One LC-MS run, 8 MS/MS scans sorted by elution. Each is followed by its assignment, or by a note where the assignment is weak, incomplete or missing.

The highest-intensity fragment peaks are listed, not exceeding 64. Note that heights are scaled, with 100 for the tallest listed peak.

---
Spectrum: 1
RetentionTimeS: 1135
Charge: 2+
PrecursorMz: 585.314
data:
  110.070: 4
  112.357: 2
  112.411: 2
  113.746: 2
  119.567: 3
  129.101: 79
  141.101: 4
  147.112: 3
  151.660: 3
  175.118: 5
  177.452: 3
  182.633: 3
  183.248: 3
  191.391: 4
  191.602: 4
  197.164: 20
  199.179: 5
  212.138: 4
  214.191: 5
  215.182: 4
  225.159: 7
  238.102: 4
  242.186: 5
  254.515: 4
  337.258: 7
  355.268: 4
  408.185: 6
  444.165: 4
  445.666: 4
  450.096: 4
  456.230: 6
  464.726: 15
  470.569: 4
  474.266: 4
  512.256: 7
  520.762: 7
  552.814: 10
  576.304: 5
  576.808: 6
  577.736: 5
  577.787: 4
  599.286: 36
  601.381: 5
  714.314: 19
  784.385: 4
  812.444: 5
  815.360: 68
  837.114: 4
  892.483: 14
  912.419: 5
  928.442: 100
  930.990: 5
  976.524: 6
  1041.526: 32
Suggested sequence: KIITDE[+14.0157]HSGR
Conf.: good, 90%
Runners-up: none
Modifications: methylation on E6; Backbone bonds with an ion: 7 of 9
What each peak is:
y8: 928.442
y7: 815.360
y5: 599.286
y9: 1041.526
y6: 714.314
y8^2: 464.726
b3-18: 337.258
b2-17: 225.159
y7^2: 408.185
y4: 456.230
precursor-18^2 iso1: 576.808
b2: 242.186
precursor-18^2: 576.304
y1: 175.118
a2: 214.191
immonium H: 110.070
b3: 355.268

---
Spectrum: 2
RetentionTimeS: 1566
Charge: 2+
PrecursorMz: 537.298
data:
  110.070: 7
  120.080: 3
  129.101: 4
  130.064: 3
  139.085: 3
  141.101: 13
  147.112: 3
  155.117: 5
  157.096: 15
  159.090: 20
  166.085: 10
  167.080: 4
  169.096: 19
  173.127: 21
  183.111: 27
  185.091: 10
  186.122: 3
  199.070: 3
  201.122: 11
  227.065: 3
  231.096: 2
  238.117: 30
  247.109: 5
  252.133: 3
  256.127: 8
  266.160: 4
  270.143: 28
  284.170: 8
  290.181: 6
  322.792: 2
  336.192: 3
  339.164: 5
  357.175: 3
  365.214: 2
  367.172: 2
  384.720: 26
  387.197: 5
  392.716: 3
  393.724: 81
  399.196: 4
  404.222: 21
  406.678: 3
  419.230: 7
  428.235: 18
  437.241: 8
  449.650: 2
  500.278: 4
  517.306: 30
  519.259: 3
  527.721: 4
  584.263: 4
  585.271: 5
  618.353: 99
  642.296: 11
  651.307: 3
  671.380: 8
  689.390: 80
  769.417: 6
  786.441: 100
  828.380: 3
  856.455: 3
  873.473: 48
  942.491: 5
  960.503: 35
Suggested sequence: LSSPATLNSR[+28.0313]
Conf.: good, 90%
Runners-up: none
Modifications: dimethylation on R10; Backbone bonds with an ion: 8 of 9
What each peak is:
y7: 786.441
y5: 618.353
y7^2: 393.724
y6: 689.390
y8: 873.473
y9: 960.503
y4: 517.306
int(SPA-18): 238.117
b3-18: 270.143
b2-18: 183.111
y7-18^2: 384.720
a2: 173.127
y3: 404.222
int(PA): 169.096
y8-18^2: 428.235
int(SP-28): 157.096
int(PA-28): 141.101
b2: 201.122
int(SP): 185.091
int(SPA): 256.127
y8^2: 437.241
y6-18: 671.380
y2: 290.181
y7-17: 769.417
y3-17: 387.197
y9-18: 942.491
int(SP-18): 167.080
y4-17: 500.278
y6-18^2: 336.192
y1-17: 186.122
int(SPAT): 357.175

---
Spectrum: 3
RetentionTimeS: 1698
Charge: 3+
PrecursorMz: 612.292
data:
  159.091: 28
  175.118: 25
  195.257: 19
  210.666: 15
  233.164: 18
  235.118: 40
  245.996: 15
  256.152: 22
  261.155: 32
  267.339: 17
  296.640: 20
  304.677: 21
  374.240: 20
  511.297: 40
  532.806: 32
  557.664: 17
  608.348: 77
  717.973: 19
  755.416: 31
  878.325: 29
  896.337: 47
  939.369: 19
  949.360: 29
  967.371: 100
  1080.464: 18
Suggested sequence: EIDHGNDN[+0.9840]AIFPHINK
Conf.: fair, 70%
Runners-up: EIDHGN[+0.9840]DNAIFPHINK (speculative, 15%)
What each peak is for the first candidate:
b9: 967.371
y5: 608.348
b8: 896.337
int(PH): 235.118
y4: 511.297
y2: 261.155
y6: 755.416
b8-18: 878.325
b9-18: 949.360
y4^2: 256.152
y5^2: 304.677
y3: 374.240
b10: 1080.464

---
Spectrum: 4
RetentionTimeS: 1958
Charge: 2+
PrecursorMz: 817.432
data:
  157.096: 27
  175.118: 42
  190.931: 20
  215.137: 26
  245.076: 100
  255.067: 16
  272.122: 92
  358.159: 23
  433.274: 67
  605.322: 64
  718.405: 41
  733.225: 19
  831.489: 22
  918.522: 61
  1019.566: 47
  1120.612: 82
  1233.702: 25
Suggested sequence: GVDELTTSLIGN[+0.9840]GTKK
Conf.: firm, 98%
Runners-up: none
Modifications: deamidation on N12; Backbone bonds with an ion: 10 of 15
What each peak is:
int(DE): 245.076
b3: 272.122
y11: 1120.612
y4: 433.274
y6: 605.322
y9: 918.522
y10: 1019.566
y7: 718.405
b2: 157.096
int(LT): 215.137
y12: 1233.702
int(DEL): 358.159
y8: 831.489

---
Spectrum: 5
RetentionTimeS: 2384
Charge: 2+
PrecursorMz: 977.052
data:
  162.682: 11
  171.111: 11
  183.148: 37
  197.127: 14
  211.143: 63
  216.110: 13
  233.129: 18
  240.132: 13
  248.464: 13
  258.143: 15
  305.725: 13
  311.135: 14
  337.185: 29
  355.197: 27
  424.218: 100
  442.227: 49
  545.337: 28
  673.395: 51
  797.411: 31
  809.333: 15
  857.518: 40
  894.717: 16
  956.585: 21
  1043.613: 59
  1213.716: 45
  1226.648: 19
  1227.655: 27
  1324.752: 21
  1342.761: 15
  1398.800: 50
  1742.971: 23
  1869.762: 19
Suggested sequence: [+26.0157]-IASGSLGQGLSVALGAAQAKK
Conf.: good, 90%
Runners-up: none
Modifications: an acetaldehyde adduct on the N-terminus; Backbone bonds with an ion: 11 of 20
What each peak is:
b5-18: 424.218
b2: 211.143
y11: 1043.613
y7: 673.395
y15: 1398.800
b5: 442.227
y13: 1213.716
y9: 857.518
a2: 183.148
b9: 797.411
b4-18: 337.185
y5: 545.337
b4: 355.197
y19: 1742.971
y14-17: 1324.752
y10: 956.585
int(GSL): 258.143
int(GSL-18): 240.132
int(LG): 171.111

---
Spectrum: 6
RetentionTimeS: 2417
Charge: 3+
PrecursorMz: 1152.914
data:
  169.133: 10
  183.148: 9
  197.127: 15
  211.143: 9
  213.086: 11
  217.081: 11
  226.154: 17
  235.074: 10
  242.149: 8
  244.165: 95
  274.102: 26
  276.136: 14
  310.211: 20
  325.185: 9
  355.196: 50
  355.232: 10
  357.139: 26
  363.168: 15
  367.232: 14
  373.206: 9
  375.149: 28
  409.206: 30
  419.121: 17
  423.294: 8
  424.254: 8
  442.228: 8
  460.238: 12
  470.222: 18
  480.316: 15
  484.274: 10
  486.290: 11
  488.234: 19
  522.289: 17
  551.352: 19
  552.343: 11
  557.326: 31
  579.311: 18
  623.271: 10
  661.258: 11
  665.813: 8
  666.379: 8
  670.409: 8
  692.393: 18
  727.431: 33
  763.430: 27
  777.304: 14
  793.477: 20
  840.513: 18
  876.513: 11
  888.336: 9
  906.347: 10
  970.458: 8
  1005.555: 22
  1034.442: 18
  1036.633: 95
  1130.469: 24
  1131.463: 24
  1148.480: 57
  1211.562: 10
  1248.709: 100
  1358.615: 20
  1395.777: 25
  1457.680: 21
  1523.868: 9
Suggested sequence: TGDTLC[+71.0371]DEKNPIVLESM[+15.9949]KFPDPVIGIAIEPK
Conf.: fair, 75%
Runners-up: none
What each peak is:
y12: 1248.709
y2: 244.165
y10: 1036.633
b10: 1148.480
y3-18: 355.196
y7: 727.431
y5: 557.326
int(PDPV): 409.206
b4: 375.149
b4-18: 357.139
b3: 274.102
y13: 1395.777
b10-17: 1131.463
b10-18: 1130.469
b13: 1457.680
int(PIV): 310.211
b12: 1358.615
int(PVIGIA): 551.352
b5: 488.234
b5-18: 470.222
y8: 840.513
b9: 1034.442
int(PDPVIG): 579.311
y2-18: 226.154
int(PDPVI): 522.289
int(C[+71.0371]DE): 419.121
int(PV): 197.127
int(SM[+15.9949]K): 363.168
int(PVIGI): 480.316
b7: 777.304
int(M[+15.9949]K): 276.136
int(PVIG): 367.232
a5: 460.238
y4: 486.290
int(DT): 217.081
int(PD): 213.086
int(PV-28): 169.133
b11^2: 623.271
int(SM[+15.9949]): 235.074
int(IGIA): 355.232
b8: 906.347
int(PI-28): 183.148
int(NPI): 325.185
y3: 373.206
b8-18: 888.336
y14: 1523.868
int(PI): 211.143
int(PIVL): 423.294
int(NPIV): 424.254
y6: 670.409
int(GIA): 242.149

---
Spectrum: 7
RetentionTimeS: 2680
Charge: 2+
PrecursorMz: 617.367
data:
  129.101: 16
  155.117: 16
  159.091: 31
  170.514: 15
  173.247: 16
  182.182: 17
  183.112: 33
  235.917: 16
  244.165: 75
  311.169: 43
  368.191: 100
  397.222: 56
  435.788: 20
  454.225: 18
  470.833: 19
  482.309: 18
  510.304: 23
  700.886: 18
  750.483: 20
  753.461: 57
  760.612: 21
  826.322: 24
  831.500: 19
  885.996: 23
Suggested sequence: [+26.0157]-VGQGLPLWLPK
Conf.: good, 90%
Runners-up: none
Modifications: an acetaldehyde adduct on the N-terminus; Backbone bonds with an ion: 5 of 10
What each peak is:
b4: 368.191
y2: 244.165
y6: 753.461
int(PLW): 397.222
b3: 311.169
b2: 183.112
immonium W: 159.091
int(LPLW): 510.304
a2: 155.117
y1-18: 129.101

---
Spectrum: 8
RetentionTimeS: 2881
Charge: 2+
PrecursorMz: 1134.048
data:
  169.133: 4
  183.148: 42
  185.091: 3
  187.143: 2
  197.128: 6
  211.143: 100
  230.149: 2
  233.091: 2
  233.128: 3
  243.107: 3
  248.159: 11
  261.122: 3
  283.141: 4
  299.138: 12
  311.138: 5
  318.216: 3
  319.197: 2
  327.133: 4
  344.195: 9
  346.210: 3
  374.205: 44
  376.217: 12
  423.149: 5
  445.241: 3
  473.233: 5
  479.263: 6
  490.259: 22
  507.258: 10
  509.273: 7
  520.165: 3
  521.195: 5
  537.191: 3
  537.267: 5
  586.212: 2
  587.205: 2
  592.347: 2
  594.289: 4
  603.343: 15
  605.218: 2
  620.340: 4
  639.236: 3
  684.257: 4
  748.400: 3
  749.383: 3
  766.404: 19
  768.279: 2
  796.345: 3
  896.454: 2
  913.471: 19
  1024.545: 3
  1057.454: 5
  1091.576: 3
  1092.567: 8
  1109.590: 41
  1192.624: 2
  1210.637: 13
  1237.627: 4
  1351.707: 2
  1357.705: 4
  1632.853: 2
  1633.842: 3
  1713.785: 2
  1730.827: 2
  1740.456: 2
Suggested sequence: [+26.0157]-LAYYGSDNFTPVFYLNGATK
Conf.: good, 90%
Runners-up: none
Modifications: an acetaldehyde adduct on the N-terminus; Backbone bonds with an ion: 15 of 19
What each peak is:
b2: 211.143
b3: 374.205
a2: 183.148
y10: 1109.590
y5: 490.259
y7: 766.404
y8: 913.471
y6: 603.343
y11: 1210.637
int(YY-28): 299.138
y4: 376.217
y2: 248.159
int(PVFY): 507.258
int(PVF): 344.195
y10-17: 1092.567
a4: 509.273
int(PV): 197.128
int(YGSD): 423.149
int(FY): 311.138
b4: 537.267
b9: 1057.454
y5-17: 473.233
b5: 594.289
int(PVFYL): 620.340
int(FY-28): 283.141
int(PV-28): 169.133
int(YY): 327.133
y12: 1357.705
int(NGA): 243.107
y10-18: 1091.576
int(FTPV): 445.241
a3: 346.210
y7-17: 749.383
b7: 796.345
y7-18: 748.400
y8-17: 896.454
y16: 1730.827
y11-18: 1192.624
y3: 319.197
y16-17: 1713.785
y2-18: 230.149

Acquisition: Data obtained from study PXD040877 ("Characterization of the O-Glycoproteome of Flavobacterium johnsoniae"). Sample: Flavobacterium johnsoniae UW101. Recorded for this sample: strain: UW101; material: soluble fraction; extract: SDS-PAGE gel bands, trypsin digest. The proteins had been digested by trypsin. Instrument | Orbitrap Fusion Lumos.